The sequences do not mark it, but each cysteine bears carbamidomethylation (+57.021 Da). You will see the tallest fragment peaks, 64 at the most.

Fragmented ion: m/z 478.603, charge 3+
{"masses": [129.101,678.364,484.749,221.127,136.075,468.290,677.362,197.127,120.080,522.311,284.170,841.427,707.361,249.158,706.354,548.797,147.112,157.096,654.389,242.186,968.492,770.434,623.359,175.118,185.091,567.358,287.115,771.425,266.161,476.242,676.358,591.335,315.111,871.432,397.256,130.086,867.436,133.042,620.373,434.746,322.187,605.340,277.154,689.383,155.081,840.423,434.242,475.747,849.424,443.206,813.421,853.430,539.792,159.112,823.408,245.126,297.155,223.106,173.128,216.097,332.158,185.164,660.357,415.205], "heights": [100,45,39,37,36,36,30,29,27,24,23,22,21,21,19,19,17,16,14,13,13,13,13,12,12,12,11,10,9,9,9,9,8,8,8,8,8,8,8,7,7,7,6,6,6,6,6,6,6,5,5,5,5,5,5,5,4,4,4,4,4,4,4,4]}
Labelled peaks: 147.112 -> y_1+ | 284.170 -> y_2+ | 397.256 -> y_3+ | 468.290 -> y_4+ | 567.358 -> y_5+ | 654.389 -> y_6+ | 968.492 -> y_9+ | 484.749 -> y_9++ | 548.797 -> y_10++ | 605.340 -> y_11++ | 620.373 -> b_6+ | 867.436 -> b_8+ | 129.101 -> y_1-H2O+ | 130.086 -> y_1-NH3+ | 266.161 -> y_2-H2O+ | 853.430 -> y_8-H2O+ | 475.747 -> y_9-H2O++ | 539.792 -> y_10-H2O++ | 849.424 -> b_8-H2O+ | 197.127 -> a_2+ | 315.111 -> PGC internal | 322.187 -> ALH internal | 443.206 -> KPGC internal | 133.042 -> C(cam) immonium
Candidate: (-18.01)-ELLKPGCSVALHK (prob. 70%)

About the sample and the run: The sample was obtained from Caenorhabditis elegans. Sample conditions: material: embryos; treatment: heat stress (26 °C); extract: GFP-Trap immunoprecipitation. Peptides were generated by digestion with trypsin. These are HCD spectra acquired on Orbitrap Exploris 480.